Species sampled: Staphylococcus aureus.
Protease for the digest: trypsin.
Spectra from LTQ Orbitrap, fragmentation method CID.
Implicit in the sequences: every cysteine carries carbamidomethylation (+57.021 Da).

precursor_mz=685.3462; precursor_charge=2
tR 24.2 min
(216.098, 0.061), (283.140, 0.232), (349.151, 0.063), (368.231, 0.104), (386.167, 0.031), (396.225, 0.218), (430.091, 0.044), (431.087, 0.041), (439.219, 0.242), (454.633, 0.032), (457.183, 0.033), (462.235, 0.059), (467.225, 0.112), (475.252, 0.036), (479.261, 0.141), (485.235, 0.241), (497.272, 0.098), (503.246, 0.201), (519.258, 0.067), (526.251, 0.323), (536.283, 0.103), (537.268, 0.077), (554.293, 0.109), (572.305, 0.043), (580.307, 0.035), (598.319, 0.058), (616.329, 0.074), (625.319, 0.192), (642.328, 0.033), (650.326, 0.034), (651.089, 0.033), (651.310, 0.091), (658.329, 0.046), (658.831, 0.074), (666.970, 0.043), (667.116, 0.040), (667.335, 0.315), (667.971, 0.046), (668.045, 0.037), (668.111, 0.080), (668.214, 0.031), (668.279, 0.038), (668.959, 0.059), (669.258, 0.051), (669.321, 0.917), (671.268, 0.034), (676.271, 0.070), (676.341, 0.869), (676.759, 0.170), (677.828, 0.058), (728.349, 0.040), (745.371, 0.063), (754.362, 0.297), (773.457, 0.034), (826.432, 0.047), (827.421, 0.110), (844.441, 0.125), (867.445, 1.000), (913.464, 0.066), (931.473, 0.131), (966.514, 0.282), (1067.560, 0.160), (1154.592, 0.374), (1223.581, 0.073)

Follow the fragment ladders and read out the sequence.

The precursor at m/z 685.3462, charge 2+, has a neutral mass of 1368.678 Da.

In the y series, reading runs from the C-terminus and begins at water plus a proton (19.018):
y ion 439.219: +420.201 = an unread stretch
y ion 526.251: +87.032 = S
y ion 625.319: +99.068 = V
y ion 754.362: +129.043 = E
y ion 867.445: +113.083 = L/I
y ion 966.514: +99.069 = V
y ion 1067.560: +101.046 = T
y ion 1154.592: +87.032 = S
How far from the last y ion to MH+? 215.09 = a gap (could be N + T, or Q + S, in either order)

Series: b; read from: N-terminus; start: a proton (1.007):
b2 216.098: +215.091 = a gap (could be N + T, or Q + S, in either order)
b ion 503.246: +287.148 = a gap (could be M + R, in either order)
b ion 616.329: +113.083 = L/I
b ion 745.371: +129.042 = E
b ion 844.441: +99.070 = V
b ion 931.473: +87.032 = S
b ion 1223.581: +292.108 = a gap (could be E + Y, in either order)
Mass difference, last b ion to MH+ minus H2O: 128.09 = K

So far the sequence reads [gap 215.091]STVLEVS[gap 292.108]K, with masses in place of the unread parts. Leu and Ile weigh the same, so both are written L.

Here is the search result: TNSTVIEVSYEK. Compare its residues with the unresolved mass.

TN accounts for the 215.091 gap (calc. 215.091).
YE accounts for the 292.108 gap (calc. 292.106).
Peptide mass: 1368.677 Da (calculated).

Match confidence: firm, 99%
Marked peaks: 867.445: y7 | 676.341: parent-H2O++ | 1154.592: y10 | 526.251: y4 | 754.362: y6 | 966.514: y8 | 439.219: y3 | 485.235: b5-H2O | 503.246: b5 | 625.319: y5 | 1067.560: y9 | 931.473: b9 | 844.441: b8 | 827.421: b8-NH3 | 616.329: b6 | 1223.581: b11 | 913.464: b9-H2O | 745.371: b7 | 216.098: b2 | 598.319: b6-H2O | 826.432: b8-H2O | 728.349: b7-NH3 | 475.252: y8-NH3++ | 386.167: b4-H2O